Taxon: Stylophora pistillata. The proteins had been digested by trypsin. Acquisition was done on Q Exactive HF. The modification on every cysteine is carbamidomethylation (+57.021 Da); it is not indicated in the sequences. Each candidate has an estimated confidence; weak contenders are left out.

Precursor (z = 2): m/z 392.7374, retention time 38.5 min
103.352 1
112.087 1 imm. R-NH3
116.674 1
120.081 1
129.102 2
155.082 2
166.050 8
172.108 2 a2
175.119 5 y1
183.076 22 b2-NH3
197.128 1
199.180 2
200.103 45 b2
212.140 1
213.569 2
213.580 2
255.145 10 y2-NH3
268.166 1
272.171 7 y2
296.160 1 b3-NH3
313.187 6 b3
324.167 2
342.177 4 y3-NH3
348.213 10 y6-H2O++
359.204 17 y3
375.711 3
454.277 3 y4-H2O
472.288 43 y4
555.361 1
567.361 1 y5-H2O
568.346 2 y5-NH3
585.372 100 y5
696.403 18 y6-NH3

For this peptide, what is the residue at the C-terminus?
Arginine (R).

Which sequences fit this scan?
AQLLSPR (confidence 99%)

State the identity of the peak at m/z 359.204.
The ion y3 accounts for m/z 359.204: the last 3 residues (SPR), charge 1+.

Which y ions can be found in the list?
y1, y2, y3, y4 and y5.